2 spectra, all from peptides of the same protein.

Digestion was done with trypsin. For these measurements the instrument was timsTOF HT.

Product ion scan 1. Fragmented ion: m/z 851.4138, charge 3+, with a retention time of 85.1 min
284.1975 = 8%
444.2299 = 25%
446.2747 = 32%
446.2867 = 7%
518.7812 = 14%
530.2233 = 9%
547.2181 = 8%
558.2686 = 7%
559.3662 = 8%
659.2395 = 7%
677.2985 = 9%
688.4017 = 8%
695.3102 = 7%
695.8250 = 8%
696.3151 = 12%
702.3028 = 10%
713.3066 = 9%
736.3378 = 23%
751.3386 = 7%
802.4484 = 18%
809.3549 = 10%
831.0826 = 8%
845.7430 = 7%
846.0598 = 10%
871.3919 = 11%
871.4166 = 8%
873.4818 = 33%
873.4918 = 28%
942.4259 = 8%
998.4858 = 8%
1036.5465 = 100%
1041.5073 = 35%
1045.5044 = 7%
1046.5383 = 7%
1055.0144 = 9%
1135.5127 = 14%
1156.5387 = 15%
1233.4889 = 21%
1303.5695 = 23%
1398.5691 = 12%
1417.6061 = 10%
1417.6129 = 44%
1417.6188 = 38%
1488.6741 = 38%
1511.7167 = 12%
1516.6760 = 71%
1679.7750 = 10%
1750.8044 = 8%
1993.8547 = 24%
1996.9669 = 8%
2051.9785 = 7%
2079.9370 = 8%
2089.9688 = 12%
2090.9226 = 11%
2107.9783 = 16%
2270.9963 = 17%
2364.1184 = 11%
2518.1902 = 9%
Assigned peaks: y3 = 446.27, y4 = 559.37, y5 = 688.40, y6 = 802.45, y7 = 873.48, y8 = 1036.55, y8²⁺ = 518.78, y12 = 1511.72, y18 = 2051.98, y19²⁺ = 1055.01, b3 = 284.20, b4 = 444.23, b6 = 558.27, b9 = 871.39, b10 = 942.43, b11 = 1041.51, b12 = 1156.54, b13 = 1303.57, b14 = 1417.61, b15 = 1516.68, b17 = 1750.80, b19 = 1993.85, y21-H2O = 2364.12, a15 = 1488.67, precursor-NH3³⁺ = 845.74
Interpretation: GILC[Carbamidomethyl]GGPTDAVDM[Oxidation]NVYANEIWLK [99%]

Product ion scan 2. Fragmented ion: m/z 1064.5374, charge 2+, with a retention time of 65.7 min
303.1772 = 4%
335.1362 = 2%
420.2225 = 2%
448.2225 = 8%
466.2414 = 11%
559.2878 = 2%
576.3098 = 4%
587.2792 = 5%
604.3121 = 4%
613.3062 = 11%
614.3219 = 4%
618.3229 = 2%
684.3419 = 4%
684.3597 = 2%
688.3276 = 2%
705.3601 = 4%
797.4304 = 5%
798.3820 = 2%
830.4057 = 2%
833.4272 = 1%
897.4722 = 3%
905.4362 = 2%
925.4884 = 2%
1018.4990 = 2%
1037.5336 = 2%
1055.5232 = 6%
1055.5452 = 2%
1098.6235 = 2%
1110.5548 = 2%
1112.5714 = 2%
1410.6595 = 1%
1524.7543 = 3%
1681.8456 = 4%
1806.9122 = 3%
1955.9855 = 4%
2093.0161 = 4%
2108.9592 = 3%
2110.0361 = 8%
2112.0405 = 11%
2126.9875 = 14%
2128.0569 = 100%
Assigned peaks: y2 = 303.18, y3 = 466.24, y4 = 613.31, y5 = 684.34, y6 = 797.43, y7 = 925.49, y9 = 1110.55, y13 = 1524.75, y16²⁺ = 897.47, b3 = 335.14, b4 = 448.22, b6 = 604.31, b7 = 705.36, b8 = 833.43, b10 = 1018.50, b6-NH3 = 587.28, b7-NH3 = 688.33, a4 = 420.22, precursor-H2O²⁺ = 1055.52, precursor = 2128.06
Interpretation: GNYIGVTQANGQQLAFYQR [99%]

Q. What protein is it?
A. Uncharacterized protein (A0A6M4B9K2, Pseudomonas phage).

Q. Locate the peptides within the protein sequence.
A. GNYIGVTQANGQQLAFYQR (315-333), GILCGGPTDAVDMNVYANEIWLK (334-356).

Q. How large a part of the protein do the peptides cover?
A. Sequence coverage is 9% (42 of 475 residues).